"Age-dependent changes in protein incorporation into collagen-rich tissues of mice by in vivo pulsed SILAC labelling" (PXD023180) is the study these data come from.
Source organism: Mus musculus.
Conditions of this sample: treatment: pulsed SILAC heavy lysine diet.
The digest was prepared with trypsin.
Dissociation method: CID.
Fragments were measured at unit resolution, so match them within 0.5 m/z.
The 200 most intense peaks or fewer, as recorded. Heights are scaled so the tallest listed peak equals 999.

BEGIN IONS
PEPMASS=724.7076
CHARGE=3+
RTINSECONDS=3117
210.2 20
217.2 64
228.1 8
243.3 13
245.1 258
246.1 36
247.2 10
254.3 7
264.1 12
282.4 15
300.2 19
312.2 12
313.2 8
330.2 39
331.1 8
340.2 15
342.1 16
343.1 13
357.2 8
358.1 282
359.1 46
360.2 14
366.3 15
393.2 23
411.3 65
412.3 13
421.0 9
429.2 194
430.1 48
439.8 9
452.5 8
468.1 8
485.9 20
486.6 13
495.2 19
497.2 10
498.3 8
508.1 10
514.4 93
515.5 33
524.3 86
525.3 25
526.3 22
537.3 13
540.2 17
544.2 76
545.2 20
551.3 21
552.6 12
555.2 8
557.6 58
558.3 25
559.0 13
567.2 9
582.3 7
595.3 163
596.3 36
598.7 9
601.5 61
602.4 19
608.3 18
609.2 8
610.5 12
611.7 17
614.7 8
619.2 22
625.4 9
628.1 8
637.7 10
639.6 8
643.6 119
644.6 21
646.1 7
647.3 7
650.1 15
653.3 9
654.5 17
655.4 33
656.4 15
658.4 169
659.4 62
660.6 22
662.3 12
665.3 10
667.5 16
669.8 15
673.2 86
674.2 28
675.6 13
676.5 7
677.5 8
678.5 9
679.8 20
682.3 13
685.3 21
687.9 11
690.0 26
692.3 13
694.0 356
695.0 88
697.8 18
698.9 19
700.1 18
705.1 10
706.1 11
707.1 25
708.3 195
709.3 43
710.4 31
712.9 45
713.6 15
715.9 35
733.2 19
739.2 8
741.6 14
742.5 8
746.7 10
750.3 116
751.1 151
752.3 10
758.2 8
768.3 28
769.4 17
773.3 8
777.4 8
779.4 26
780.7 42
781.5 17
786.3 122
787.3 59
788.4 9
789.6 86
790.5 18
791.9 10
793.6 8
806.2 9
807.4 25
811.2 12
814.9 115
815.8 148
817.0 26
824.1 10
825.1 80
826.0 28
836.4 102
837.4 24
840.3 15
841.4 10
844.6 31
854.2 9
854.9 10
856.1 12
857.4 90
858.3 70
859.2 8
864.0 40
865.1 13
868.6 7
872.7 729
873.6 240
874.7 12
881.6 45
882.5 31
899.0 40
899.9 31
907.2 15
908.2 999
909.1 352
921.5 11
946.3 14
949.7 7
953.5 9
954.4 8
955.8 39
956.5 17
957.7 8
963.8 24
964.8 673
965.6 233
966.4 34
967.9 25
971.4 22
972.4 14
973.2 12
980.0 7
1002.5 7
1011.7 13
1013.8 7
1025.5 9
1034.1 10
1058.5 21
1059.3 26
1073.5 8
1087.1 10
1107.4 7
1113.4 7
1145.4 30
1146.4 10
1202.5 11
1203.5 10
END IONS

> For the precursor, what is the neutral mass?
Subtract 1.00728 from the m/z and multiply the result by 3: 2171.101 Da.

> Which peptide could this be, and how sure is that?
- DELADEIANSSGK(+6.02)GALALEEK(+6.02) [99%]

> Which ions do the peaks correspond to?
245.1 b2, 330.2 a3, 358.1 b3, 359.1 b3 iso1, 393.2 y3-H2O, 429.2 b4, 430.1 b4 iso1, 514.4 y10(2+), 524.3 y4, 525.3 y4 iso1, 544.2 b5, 545.2 b5 iso1, 595.3 y5, 596.3 y5 iso1, 601.5 y12(2+), 643.6 y19(3+), 658.4 y13(2+), 673.2 b6, 674.2 b6 iso1, 694.0 y14(2+), 708.3 y6, 709.3 y6 iso1, 750.3 y15(2+), 768.3 b7-H2O, 769.4 b7-H2O iso1, 779.4 y7, 786.3 b7, 787.3 b7 iso1, 789.6 b16(2+), 814.9 y16(2+), 825.1 b17(2+), 836.4 y8, 837.4 y8 iso1, 857.4 b8, 872.7 y17(2+), 881.6 b18(2+), 908.2 y18(2+), 964.8 y19(2+), 971.4 b9, 972.4 b9 iso1, 1058.5 b10, 1145.4 b11, 1146.4 b11 iso1

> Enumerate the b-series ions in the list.
b2, b3, b4, b5, b6, b7, b8, b9, b10, b11, b16, b17 and b18.

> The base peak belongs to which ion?
m/z 908.2 represents y18(2+), namely the last 18 residues (ADEIANSSGKGALALEEK), charge 2+.

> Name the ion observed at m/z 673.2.
At m/z 673.2: b6, corresponding to the first 6 residues (DELADE), charge 1+.

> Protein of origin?
Myosin-9 (Myh9, Q8VDD5), residues 1704 to 1724.